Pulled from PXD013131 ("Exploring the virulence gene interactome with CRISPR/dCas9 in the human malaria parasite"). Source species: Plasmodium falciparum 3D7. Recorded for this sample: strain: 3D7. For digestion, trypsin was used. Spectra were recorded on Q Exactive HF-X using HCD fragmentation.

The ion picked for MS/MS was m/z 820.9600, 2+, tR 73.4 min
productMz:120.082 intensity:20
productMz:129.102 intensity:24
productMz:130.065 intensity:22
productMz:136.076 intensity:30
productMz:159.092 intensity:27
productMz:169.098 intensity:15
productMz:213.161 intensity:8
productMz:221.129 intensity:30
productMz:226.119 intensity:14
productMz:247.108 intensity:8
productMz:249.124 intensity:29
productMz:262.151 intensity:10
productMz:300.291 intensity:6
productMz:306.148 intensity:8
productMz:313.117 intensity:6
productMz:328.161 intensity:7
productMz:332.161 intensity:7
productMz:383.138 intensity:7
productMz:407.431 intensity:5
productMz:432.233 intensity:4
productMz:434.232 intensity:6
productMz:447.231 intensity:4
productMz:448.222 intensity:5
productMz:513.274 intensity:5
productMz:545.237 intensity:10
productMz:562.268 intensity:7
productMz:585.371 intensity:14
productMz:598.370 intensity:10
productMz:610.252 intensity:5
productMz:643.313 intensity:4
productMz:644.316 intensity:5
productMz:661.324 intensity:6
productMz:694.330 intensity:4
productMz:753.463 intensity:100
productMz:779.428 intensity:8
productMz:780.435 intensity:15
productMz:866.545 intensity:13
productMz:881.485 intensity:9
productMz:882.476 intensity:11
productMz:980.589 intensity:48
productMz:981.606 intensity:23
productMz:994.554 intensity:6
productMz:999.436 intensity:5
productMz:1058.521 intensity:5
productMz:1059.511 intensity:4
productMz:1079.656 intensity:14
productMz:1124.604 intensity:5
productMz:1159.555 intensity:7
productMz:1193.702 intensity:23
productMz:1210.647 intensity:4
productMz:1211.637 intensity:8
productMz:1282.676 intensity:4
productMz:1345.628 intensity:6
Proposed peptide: TFAQNVNIPAPLLSR
Certainty: 99%
PTMs: none
Elemental formula: C74H121N21O21
Error: +0.5 ppm
Share of listed intensity explained: 51%
Bonds covered: 8 of 14
From protein: DNA replication licensing factor MCM6 (PF3D7_1355100, Q8IDF0)
Residues: 604-618
Taxon: Plasmodium falciparum
Residues the ladder does not order: T1-F2, A3-Q4, P9-A10, P11-L13, S14-R15
Marked peaks:
y(7): 753.463
y(9): 980.589
a(2): 221.129
b(2): 249.124
y(11): 1193.702
imm(F): 120.082
internal-PA: 169.098
y(10): 1079.656
y(5): 585.371
y(8): 866.545
b(5)-NH3: 545.237
y(2): 262.151
b(5): 562.268
internal-NVN: 328.161
b(6): 661.324
b(4): 448.222
b(6)-H2O: 643.313